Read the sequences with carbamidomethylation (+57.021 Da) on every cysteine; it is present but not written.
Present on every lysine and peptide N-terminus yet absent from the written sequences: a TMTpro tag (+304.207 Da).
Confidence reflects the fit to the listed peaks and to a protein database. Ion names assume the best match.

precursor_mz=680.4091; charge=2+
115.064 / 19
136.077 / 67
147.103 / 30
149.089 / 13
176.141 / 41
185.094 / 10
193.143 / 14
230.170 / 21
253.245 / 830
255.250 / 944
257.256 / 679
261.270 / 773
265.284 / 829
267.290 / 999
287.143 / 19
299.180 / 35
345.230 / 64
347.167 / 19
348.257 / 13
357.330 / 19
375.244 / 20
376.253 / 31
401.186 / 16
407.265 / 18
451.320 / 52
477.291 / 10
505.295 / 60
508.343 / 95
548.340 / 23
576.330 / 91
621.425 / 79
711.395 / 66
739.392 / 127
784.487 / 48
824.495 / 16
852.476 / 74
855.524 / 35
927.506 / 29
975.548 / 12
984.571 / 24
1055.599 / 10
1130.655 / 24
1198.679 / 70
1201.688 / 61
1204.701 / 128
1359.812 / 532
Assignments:
451.32  y1
508.34  y2
621.43  y3
784.49  y4
855.52  y5
984.57  y6
376.25  b1
505.30  b2
576.33  b3
739.39  b4
852.48  b5
348.26  a1
477.29  a2
548.34  a3
711.40  a4
1359.81  precursor
136.08  imm(Y)
Call: AEAYLGK
How sure: 90%
Other contenders: -
Modifications: only the fixed ones
Calculated monoisotopic mass: 1358.8055 Da
Intensity explained: 20%
Neutral mass: 1358.804 Da
Specificity: one end was not made by the enzyme
Residues the ladder does not order: none

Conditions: The biological material was derived from Cricetulus griseus. The sample: run type: fraction series; strain: CHO-K1 GS; material: cells; extract: tryptic peptides, high pH reversed-phase fraction; fraction: fraction 3. enzyme=trypsin. Source instrument: timsTOF Pro.